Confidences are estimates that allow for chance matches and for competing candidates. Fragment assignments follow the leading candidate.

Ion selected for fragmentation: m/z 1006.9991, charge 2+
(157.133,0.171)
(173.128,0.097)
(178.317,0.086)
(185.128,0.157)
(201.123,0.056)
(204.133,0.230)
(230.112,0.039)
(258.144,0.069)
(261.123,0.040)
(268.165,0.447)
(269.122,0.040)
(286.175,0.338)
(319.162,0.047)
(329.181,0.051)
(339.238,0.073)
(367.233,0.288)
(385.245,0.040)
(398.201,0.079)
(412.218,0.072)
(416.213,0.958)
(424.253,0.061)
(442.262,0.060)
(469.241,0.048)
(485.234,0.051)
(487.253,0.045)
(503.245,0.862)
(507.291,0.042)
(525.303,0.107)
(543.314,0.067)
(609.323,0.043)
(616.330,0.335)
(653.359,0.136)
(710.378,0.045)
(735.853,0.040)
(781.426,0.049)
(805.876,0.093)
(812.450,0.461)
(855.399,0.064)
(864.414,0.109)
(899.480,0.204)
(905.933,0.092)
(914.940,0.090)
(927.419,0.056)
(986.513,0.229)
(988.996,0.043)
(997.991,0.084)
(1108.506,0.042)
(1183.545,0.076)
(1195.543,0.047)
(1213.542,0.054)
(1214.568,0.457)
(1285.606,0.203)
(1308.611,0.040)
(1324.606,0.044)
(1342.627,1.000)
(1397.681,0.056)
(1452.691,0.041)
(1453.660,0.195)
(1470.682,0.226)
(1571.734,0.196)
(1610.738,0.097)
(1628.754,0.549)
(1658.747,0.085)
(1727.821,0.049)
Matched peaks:
157.13  a2+
173.13  TV-CO internal
185.13  b2+
201.12  TV internal
204.13  y2+
230.11  TQ internal
258.14  TVG internal
268.17  b3-H2O+
286.18  b3+
319.16  y3+
367.23  b4-H2O+
385.25  b4+
398.20  y4-H2O+
416.21  y4+
424.25  b5-H2O+
442.26  b5+
485.23  y5-H2O+
503.25  y5+
525.30  b6-H2O+
543.31  b6+
609.32  PVLSPD internal
616.33  y6+
653.36  b7-H2O+
710.38  b8-H2O+
735.85  y14++
781.43  b9-H2O+
805.88  y16-H2O++
812.45  y8+
864.41  y17++
899.48  y9+
905.93  y18-H2O++
914.94  y18++
986.51  y10+
997.99  parent-H2O++
1183.55  b12-H2O+
1214.57  y11+
1285.61  y12+
1324.61  y13-H2O+
1342.63  y13+
1397.68  b14+
1453.66  y14-NH3+
1470.68  y14+
1571.73  y15+
1610.74  y16-H2O+
1628.75  y16+
1727.82  y17+
Candidate: AITVGTQGAC(+125.05)SSPVLSPDGK (0.99)
Molecular formula: C85H141N23O31S
Cleavages seen: 16 of 19
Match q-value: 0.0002

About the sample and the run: The study covers Yarrowia lipolytica and Rhodotorula toruloides. Conditions of this sample: strain: IFO0880; material: cells; method: label-free data-dependent acquisition, Orbitrap Fusion Lumos. Digest: trypsin. The spectra were recorded with HCD fragmentation.